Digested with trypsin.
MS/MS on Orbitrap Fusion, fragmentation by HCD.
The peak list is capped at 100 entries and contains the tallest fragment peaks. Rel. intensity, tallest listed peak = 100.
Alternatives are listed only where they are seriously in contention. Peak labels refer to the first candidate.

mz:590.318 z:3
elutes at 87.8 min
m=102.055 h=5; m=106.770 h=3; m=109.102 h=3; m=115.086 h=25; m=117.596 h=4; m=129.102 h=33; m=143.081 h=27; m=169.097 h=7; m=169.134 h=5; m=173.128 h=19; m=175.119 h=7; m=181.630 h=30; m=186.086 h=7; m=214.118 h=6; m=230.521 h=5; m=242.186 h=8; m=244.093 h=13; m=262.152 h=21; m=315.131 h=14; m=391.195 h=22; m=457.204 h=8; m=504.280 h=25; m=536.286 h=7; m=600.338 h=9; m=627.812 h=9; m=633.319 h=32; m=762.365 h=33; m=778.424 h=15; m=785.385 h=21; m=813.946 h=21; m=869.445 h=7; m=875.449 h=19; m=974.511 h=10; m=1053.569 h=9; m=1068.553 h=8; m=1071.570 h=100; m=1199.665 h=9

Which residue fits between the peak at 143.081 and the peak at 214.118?
Subtraction gives 71.037, which matches the residue mass of alanine (A) (71.037).

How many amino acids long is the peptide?
It has 16 residues.

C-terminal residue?
Arginine, i.e. R.

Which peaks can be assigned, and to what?
| m/z | ion |
|---|---|
| 175.119 | y1 +R |
| 262.152 | y2 +S |
| 391.195 | y3 +E |
| 504.280 | y4 +I |
| 633.319 | y5 +E |
| 762.365 | y6 +E |
| 875.449 | y7 +L |
| 974.511 | y8 +V |
| 1071.570 | y9 +P |
| 536.286 | y9++ |
| 1199.665 | y10 +K |
| 600.338 | y10++ |
| 778.424 | y13++ +NEL |
| 813.946 | y14++ +A |
| 143.081 | b2 +AA |
| 214.118 | b3 +A |
| 457.204 | b5 +NE |
| 1053.569 | y9-H2O |
| 115.086 | a2 |
| 186.086 | int(AN) |
| 242.186 | int(LK) |
| 244.093 | int(NE) |
| 315.131 | int(ANE) |
| 102.055 | imm E |

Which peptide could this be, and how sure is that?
{"AAANELKPVLEEIESR": "firm"}